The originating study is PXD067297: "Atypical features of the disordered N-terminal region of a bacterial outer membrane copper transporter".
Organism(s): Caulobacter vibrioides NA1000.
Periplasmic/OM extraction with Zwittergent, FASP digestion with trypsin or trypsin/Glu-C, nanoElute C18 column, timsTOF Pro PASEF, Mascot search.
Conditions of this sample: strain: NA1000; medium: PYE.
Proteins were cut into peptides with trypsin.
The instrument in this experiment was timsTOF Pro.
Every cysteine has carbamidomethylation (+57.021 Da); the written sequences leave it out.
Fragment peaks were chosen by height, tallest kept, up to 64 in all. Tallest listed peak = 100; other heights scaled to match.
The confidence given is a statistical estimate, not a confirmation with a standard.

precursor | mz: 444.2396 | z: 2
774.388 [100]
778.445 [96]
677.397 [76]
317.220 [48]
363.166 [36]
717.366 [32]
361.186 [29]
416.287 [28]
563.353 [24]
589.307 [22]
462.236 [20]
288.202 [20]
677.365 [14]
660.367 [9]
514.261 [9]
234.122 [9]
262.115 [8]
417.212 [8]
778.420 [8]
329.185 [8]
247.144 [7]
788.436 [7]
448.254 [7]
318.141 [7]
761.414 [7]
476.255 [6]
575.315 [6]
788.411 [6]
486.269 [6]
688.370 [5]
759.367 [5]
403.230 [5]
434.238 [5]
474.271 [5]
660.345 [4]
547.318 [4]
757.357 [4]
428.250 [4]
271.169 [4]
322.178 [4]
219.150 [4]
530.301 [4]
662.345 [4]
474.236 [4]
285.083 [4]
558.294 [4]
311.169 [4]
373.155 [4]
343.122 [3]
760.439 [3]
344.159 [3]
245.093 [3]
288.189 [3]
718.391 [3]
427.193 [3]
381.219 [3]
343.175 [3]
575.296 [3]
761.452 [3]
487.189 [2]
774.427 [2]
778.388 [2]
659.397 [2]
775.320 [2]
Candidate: LGGAWDLR (0.99)
Monoisotopic mass: 886.4661 Da | Mass error: -1.6 ppm | Bond coverage: 6 of 7 | Protein: Cation pump-linked membrane protein fixH (fixH, A0A0H3C9G3) | Location: 140-147 | Protein's organism: Caulobacter vibrioides | Measured neutral mass: 886.465 Da
Peak annotations: 288.202 y2, 403.230 y3, 589.307 y4, 660.345 y5, 717.366 y6, 757.357 y7-NH3, 774.388 y7